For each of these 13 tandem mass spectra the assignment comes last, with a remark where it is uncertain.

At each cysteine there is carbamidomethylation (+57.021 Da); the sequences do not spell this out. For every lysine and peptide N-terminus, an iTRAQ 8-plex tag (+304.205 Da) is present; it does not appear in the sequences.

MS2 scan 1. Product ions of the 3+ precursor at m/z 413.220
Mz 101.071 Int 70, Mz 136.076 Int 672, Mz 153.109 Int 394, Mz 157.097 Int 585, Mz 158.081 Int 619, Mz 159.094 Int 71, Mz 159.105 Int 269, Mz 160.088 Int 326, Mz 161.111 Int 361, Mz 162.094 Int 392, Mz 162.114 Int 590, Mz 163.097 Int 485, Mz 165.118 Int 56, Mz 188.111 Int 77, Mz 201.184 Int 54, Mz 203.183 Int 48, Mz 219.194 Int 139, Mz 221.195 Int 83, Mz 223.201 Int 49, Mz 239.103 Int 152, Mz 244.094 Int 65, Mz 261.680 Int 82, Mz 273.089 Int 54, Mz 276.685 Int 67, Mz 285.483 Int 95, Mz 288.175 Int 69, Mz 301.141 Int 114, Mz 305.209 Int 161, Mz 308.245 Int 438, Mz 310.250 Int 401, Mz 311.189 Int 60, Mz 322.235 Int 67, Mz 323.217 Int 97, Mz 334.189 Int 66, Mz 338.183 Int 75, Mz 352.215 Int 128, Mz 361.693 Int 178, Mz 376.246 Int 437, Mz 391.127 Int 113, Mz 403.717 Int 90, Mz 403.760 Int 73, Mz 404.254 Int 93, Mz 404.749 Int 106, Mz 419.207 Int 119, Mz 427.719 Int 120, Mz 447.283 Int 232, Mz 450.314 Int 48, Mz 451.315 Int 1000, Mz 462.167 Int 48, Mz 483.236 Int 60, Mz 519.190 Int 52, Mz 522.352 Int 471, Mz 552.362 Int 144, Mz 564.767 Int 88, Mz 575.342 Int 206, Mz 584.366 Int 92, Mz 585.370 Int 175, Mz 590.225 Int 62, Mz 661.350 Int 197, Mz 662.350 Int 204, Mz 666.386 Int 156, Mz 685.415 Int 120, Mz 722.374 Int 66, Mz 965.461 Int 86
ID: none found
Measured neutral mass: 1236.638 Da

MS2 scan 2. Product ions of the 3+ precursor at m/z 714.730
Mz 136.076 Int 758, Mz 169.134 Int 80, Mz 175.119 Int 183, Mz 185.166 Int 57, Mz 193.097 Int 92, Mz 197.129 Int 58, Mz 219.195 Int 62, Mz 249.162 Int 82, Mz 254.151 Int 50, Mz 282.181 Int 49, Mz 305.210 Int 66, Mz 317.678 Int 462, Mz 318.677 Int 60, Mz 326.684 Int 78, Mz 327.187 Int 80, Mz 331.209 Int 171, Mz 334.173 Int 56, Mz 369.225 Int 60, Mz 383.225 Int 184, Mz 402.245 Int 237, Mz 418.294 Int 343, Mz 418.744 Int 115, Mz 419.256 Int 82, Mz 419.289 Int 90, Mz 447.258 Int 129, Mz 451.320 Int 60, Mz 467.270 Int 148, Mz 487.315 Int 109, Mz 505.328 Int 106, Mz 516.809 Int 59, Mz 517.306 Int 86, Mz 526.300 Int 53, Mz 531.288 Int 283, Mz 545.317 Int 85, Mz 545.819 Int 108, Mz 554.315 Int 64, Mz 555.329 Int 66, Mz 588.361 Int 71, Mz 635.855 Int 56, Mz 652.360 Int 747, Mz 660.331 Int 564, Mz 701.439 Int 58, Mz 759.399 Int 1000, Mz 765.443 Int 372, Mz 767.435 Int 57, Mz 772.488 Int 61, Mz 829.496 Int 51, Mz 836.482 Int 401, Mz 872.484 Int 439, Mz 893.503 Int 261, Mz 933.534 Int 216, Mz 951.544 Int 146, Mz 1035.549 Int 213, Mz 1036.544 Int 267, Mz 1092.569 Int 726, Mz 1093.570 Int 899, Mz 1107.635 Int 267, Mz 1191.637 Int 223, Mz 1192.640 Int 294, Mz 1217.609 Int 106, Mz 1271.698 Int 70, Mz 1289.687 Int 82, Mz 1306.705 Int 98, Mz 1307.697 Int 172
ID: IFEAAPRPFENDK (confidence 55%); else something unlisted (confidence 45%)
Measured neutral mass: 2141.168 Da
Peak assignments:
305.210: whole tag
418.294: b1
451.320: y1
545.317: b7^2
545.819: b7^2 M+1
765.443: b4
836.482: b5
933.534: b6
1035.549: y6-H2O
1036.544: y6-H2O M+1
1191.637: y7-H2O
1192.640: y7-H2O M+1
1289.687: y8-NH3
1306.705: y8

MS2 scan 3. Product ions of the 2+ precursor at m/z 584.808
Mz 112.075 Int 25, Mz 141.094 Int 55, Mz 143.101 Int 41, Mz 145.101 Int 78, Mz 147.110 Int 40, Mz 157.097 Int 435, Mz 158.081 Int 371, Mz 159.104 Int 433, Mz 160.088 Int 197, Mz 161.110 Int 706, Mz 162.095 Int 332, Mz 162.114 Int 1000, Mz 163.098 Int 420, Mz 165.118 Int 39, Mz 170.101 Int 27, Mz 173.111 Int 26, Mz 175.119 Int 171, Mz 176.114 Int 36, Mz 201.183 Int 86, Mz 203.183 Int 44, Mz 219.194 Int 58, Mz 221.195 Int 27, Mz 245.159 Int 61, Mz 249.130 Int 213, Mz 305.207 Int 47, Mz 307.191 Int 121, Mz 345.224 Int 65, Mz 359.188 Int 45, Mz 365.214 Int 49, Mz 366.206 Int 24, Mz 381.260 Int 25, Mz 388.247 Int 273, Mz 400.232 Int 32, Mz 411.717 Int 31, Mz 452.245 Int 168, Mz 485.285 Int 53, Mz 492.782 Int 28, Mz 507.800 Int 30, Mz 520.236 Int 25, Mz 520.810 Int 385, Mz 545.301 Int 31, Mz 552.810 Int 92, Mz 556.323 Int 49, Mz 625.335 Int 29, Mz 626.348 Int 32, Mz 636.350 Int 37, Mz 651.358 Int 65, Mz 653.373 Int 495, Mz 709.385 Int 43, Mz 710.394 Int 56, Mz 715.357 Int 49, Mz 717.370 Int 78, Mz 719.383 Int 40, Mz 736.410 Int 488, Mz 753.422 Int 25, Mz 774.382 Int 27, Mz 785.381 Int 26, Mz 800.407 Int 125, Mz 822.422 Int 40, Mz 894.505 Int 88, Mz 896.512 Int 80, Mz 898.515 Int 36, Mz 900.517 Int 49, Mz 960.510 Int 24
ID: unidentified
Measured neutral mass: 1167.601 Da

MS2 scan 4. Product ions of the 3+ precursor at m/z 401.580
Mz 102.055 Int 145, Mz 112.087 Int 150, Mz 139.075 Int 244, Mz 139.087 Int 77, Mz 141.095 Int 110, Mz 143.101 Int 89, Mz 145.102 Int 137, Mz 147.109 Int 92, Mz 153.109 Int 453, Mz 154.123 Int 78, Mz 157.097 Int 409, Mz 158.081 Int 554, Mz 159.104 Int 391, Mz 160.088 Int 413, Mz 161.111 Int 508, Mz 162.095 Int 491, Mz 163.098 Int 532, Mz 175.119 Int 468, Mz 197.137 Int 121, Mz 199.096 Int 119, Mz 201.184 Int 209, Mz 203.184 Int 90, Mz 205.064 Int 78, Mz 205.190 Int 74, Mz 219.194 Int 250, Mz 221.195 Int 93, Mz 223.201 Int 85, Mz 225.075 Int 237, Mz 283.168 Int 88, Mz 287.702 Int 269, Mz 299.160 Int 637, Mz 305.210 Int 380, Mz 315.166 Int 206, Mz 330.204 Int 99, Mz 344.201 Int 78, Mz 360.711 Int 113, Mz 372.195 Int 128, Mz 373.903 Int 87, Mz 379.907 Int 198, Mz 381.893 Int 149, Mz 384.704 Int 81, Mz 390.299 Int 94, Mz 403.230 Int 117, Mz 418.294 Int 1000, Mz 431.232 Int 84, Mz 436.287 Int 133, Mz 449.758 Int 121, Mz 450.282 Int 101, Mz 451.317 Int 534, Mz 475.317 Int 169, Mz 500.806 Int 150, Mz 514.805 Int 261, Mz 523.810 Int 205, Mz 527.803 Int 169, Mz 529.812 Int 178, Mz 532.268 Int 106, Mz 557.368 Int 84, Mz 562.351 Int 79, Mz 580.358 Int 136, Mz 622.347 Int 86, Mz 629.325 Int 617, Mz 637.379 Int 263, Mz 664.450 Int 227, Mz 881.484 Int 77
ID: IRPEVER (confidence 85%); else something unlisted (confidence 15%)
Bond coverage: 6 of 6
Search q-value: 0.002
Measured neutral mass: 1201.718 Da
Peak assignments:
102.055: E immonium
112.087: R-NH3 immonium
175.119: y1
287.702: b2^2
305.210: whole tag
315.166: y5^2
384.704: y6-NH3^2
390.299: a1
403.230: y3
418.294: b1
450.282: b5^2
514.805: b6^2
532.268: y4
557.368: b2-NH3
629.325: y5

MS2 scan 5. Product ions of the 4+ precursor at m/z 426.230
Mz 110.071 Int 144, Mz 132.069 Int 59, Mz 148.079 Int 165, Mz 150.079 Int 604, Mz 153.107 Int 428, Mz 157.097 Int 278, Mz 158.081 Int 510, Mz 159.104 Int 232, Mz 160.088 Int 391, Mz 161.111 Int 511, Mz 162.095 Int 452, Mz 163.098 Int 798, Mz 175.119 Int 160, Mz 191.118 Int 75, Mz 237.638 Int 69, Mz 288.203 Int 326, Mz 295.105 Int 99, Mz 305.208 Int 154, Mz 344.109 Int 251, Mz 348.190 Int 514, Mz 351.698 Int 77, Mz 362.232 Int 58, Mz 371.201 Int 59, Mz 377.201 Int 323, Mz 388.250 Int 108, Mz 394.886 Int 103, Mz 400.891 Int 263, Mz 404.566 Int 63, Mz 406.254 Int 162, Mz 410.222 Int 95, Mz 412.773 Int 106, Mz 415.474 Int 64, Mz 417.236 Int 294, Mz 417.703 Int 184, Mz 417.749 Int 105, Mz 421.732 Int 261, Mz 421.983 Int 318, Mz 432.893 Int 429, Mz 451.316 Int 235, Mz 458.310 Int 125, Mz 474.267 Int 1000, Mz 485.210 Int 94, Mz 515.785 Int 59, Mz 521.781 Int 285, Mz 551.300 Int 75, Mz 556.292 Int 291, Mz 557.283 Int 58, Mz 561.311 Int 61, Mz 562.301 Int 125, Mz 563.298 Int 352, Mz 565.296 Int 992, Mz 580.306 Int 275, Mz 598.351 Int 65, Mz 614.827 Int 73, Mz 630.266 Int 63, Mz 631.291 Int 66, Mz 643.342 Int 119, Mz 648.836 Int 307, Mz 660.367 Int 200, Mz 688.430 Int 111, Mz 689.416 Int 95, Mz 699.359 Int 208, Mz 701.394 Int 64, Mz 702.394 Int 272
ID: THERVDSVGELR (confidence 85%); else something unlisted (confidence 15%)
Bond coverage: 9 of 11
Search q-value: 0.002
Measured neutral mass: 1700.891 Da
Peak assignments:
110.071: H immonium
157.097: internal-VG
175.119: y1
237.638: y4^2
288.203: y2
348.190: b6^3
371.201: internal-RVD
377.201: b7^3
410.222: b8^3
421.732: precursor-H2O^4
421.983: precursor-H2O^4 M+1
432.893: y11^3
474.267: y4
515.785: y9^2
521.781: b6^2
556.292: b7-H2O^2
565.296: b7^2
580.306: y10^2
614.827: b8^2
643.342: b9^2
648.836: y11^2
660.367: y6

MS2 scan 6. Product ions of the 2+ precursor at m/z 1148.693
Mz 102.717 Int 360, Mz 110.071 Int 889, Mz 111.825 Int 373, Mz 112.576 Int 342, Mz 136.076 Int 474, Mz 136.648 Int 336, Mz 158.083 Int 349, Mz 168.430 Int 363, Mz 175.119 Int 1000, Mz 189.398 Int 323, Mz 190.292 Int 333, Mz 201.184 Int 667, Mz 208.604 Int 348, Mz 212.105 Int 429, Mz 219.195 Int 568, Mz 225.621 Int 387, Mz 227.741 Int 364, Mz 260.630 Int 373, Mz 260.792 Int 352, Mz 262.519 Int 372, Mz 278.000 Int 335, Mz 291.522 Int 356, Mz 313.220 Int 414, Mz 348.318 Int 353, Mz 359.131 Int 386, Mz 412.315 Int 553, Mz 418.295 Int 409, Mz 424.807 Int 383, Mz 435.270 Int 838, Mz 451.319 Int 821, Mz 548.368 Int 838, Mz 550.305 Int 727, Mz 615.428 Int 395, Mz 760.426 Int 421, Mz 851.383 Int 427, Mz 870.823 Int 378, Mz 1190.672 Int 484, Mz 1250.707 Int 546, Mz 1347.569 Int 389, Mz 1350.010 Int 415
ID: not identified
Measured neutral mass: 2295.371 Da

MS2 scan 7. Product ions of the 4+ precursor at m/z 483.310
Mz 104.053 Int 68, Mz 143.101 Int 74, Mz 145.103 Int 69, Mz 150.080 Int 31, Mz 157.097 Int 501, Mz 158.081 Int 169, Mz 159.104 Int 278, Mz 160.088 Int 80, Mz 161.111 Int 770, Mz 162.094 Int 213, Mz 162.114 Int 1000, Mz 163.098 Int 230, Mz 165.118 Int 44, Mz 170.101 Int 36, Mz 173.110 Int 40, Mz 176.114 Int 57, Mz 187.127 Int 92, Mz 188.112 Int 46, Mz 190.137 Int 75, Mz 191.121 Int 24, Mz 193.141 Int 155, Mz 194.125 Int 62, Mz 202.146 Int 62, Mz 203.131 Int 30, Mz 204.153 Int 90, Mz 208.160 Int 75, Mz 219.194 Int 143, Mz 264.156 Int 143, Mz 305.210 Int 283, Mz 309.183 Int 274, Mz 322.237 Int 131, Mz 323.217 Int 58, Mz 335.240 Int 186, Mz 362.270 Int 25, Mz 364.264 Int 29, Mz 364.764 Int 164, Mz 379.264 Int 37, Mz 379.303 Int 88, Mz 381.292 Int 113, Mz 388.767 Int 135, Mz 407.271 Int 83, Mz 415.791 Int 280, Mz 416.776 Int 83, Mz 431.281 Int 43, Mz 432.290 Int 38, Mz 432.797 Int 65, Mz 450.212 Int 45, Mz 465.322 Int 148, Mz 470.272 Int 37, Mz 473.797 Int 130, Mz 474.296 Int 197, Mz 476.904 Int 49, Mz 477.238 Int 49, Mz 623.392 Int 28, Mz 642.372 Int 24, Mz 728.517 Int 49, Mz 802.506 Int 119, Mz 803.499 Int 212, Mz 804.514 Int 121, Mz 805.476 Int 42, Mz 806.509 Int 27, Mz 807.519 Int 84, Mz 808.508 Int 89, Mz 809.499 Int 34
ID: unknown
Measured neutral mass: 1929.211 Da

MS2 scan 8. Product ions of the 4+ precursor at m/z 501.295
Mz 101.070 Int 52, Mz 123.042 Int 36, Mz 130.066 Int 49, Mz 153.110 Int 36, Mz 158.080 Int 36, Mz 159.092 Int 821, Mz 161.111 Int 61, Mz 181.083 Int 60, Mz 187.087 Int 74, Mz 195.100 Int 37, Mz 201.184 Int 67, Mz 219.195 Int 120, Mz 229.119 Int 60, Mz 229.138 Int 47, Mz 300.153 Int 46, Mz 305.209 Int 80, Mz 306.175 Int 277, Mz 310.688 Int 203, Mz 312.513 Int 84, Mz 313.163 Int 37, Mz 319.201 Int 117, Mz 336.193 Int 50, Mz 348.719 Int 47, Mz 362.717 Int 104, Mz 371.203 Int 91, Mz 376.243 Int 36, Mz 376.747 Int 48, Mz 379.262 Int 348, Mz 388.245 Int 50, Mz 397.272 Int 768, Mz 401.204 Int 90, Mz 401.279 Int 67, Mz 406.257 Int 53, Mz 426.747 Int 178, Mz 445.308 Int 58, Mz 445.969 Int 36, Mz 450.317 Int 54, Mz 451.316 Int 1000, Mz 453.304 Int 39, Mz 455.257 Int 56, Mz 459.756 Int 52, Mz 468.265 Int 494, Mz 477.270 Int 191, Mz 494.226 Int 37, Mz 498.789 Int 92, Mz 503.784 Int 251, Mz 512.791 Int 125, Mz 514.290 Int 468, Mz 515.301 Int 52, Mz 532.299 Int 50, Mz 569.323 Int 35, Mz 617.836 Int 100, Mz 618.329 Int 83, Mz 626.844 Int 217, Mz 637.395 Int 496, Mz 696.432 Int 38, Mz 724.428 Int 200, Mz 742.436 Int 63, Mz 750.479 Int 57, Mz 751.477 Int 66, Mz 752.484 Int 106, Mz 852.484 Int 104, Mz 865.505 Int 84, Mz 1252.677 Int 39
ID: no reliable match
Measured neutral mass: 2001.151 Da

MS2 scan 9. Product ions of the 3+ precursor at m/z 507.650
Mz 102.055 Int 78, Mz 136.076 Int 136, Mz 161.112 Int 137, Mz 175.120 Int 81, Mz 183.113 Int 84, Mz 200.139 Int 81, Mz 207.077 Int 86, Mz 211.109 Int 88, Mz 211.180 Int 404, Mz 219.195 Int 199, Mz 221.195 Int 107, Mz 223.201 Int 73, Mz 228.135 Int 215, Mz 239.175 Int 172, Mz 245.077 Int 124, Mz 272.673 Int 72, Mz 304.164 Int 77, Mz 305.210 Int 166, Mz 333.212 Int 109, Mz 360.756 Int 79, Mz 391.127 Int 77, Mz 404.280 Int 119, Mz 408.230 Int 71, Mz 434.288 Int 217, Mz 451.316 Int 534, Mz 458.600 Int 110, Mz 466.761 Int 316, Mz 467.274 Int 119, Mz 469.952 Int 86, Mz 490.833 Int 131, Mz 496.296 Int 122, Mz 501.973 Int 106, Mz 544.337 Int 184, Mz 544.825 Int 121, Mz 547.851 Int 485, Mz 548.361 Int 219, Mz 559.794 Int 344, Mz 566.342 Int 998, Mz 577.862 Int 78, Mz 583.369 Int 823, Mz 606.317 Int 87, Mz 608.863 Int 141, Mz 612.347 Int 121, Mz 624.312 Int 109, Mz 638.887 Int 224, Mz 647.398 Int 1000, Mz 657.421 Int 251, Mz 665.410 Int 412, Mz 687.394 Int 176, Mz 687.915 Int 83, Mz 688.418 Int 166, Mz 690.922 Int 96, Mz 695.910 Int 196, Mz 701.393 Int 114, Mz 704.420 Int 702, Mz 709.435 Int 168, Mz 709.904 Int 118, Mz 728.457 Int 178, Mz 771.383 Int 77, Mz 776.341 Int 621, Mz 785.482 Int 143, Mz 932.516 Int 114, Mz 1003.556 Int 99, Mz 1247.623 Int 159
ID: unknown
Measured neutral mass: 1519.928 Da

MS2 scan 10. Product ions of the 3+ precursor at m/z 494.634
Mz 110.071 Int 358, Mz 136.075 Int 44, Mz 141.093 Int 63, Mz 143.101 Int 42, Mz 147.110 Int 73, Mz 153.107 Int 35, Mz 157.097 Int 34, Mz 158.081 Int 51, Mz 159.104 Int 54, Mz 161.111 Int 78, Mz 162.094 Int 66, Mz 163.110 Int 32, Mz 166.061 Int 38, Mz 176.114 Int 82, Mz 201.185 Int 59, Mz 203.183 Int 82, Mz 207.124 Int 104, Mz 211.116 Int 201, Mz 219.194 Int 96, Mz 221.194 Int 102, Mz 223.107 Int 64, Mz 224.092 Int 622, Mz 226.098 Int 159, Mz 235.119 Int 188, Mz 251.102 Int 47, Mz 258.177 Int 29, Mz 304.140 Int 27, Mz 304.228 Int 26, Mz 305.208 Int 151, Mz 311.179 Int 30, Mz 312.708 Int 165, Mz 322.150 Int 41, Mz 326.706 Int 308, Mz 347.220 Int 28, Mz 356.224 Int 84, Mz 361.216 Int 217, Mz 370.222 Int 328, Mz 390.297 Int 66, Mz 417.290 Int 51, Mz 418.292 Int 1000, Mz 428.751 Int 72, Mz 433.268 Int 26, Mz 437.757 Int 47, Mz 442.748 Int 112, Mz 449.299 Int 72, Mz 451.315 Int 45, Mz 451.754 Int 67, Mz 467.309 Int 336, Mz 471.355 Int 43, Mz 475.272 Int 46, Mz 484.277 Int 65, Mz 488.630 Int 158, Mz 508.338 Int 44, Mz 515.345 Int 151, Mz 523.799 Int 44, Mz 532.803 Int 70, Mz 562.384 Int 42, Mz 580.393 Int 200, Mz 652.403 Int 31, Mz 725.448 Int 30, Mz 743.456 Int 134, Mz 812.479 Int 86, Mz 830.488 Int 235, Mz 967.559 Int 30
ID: unknown
Measured neutral mass: 1480.880 Da

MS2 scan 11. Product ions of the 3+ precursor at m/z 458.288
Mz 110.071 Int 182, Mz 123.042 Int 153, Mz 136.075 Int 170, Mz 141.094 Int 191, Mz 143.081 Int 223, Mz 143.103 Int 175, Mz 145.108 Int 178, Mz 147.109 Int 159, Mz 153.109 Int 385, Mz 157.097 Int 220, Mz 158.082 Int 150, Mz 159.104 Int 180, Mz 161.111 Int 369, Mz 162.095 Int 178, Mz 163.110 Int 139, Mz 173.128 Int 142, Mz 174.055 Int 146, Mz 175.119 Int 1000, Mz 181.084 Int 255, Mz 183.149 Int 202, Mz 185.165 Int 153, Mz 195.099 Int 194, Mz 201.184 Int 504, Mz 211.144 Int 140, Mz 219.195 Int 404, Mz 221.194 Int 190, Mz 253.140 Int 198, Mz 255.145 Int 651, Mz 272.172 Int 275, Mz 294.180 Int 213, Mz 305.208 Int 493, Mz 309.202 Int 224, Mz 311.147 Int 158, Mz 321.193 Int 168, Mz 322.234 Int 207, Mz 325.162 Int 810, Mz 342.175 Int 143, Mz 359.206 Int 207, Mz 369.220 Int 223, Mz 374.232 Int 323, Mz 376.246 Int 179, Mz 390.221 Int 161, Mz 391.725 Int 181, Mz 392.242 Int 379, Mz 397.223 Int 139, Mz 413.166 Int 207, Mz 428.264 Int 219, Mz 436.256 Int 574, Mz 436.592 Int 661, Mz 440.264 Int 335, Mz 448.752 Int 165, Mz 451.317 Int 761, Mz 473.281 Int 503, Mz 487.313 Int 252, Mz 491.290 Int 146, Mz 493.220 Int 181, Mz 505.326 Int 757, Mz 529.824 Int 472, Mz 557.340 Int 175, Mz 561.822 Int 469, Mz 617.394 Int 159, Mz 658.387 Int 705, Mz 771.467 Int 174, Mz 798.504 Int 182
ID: SIPLTVVSPR (confidence 98%)
Bond coverage: 8 of 9
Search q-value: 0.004
Measured neutral mass: 1371.842 Da
Peak assignments:
175.119: y1
255.145: y2-NH3
272.172: y2
342.175: y3-NH3
359.206: y3
392.242: b1
440.264: y4-H2O
487.313: b2-H2O
505.326: b2
557.340: y5
658.387: y6
771.467: y7
798.504: b5-H2O

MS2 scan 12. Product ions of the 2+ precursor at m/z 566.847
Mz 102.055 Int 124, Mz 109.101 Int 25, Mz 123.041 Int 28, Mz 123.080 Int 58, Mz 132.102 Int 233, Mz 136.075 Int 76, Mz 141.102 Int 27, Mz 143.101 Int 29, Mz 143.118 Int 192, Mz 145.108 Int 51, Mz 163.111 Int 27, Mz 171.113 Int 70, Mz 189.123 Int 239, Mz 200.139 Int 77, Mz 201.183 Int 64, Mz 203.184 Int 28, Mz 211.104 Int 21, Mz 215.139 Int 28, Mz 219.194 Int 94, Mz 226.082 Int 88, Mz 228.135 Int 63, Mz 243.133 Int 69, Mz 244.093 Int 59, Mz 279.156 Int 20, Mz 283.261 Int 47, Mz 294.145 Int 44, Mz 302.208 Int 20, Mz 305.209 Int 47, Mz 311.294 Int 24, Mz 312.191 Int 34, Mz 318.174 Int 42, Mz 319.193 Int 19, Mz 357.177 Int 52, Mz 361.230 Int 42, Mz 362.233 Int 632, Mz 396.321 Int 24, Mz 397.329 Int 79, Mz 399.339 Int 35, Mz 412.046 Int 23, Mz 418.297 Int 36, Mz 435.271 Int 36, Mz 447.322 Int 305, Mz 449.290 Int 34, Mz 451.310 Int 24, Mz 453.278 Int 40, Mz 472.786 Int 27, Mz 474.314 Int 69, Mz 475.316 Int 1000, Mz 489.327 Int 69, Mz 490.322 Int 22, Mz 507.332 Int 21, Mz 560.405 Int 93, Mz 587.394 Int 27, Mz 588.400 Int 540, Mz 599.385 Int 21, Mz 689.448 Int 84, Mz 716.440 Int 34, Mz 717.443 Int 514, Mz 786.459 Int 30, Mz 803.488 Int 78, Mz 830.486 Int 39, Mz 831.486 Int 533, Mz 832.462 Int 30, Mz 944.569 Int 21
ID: GILENLGL (confidence 90%)
Bond coverage: 7 of 7
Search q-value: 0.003
Measured neutral mass: 1131.679 Da
Peak assignments:
102.055: E immonium
132.102: y1
171.113: y2-H2O
189.123: y2
200.139: internal-NL-CO
215.139: internal-LE-CO
226.082: internal-EN-H2O
228.135: internal-NL
243.133: internal-LE
244.093: internal-EN
302.208: y3
357.177: internal-LEN
362.233: b1
447.322: a2
475.316: b2
560.405: a3
588.400: b3
689.448: a4
717.443: b4
803.488: a5
831.486: b5
944.569: b6

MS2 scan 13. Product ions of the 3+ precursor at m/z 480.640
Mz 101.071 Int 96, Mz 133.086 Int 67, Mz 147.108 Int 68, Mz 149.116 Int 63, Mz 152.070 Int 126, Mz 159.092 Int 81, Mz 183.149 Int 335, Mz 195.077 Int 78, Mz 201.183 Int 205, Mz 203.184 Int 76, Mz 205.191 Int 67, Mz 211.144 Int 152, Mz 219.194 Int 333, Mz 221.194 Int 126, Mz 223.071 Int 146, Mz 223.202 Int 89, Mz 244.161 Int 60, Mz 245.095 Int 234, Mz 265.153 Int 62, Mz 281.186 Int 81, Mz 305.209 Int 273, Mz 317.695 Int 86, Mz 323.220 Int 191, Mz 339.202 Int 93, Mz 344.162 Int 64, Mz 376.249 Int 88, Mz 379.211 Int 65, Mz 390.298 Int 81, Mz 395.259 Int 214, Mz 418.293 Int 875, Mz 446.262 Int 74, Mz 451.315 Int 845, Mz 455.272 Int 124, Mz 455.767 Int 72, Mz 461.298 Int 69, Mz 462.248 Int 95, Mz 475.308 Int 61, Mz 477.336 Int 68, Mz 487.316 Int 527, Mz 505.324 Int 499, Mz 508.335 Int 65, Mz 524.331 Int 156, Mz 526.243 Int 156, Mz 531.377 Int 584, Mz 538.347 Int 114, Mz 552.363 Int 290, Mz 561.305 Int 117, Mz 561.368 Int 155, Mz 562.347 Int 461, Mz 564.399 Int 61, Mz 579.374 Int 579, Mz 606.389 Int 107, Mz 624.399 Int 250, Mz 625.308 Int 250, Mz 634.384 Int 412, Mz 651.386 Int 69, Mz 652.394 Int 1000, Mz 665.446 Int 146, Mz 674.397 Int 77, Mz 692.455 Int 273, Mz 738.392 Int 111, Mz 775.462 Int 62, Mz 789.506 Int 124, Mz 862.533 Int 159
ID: ILPM(ox)LTK (confidence 75%); else something unlisted (confidence 25%)
Measured neutral mass: 1438.898 Da
Peak assignments:
305.209: whole tag
390.298: a1
418.293: b1
446.262: y5-H2O^2
451.315: y1
455.272: y5^2
531.377: b2
552.363: y2
665.446: y3
775.462: b4

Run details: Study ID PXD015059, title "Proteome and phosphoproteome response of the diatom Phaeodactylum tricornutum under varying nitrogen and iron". Sample organism: Phaeodactylum tricornutum. The proteins had been digested by trypsin. Data acquired on LTQ Orbitrap Velos.